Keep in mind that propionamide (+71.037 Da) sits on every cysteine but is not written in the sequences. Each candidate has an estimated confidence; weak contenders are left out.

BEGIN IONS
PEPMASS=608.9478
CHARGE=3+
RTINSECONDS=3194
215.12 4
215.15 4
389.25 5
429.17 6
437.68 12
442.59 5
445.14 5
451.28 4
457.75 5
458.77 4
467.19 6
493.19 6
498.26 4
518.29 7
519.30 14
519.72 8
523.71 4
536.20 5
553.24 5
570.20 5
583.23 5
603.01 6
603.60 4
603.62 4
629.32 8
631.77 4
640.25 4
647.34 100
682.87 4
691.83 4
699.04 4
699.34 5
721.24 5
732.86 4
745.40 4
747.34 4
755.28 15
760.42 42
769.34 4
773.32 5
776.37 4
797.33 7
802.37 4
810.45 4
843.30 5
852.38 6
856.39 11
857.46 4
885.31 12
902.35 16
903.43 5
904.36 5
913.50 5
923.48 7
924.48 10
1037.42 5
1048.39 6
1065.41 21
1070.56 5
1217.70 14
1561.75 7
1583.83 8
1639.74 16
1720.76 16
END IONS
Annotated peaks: y3 389.25; y4 518.29; y5 647.34; y6 760.42; y7 923.48; y8 1070.56; y12 1639.74; b6 755.28; b7 902.35; b8 1065.41; y5-H2O 629.32; y11-NH3^2+ 747.34; b7-NH3 885.31; b8-NH3 1048.39; a8 1037.42; internal AEEH 467.19; internal EEHC 570.20
ID: NAEEHCFYIEETLR [99%]
Mods: only the fixed ones | Intensity explained: 51% | Bond coverage: 7 of 13 | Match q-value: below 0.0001 | Source protein: EMILIN-2 (EMILIN2, Q9BXX0) | Residues whose order the peaks leave open: N1-A2, E3-C6, T12-R14

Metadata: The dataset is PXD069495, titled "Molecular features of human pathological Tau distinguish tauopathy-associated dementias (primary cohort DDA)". The sample under study is from Homo sapiens. Proteins were subjected to digestion with trypsin. The instrument used was timsTOF Pro.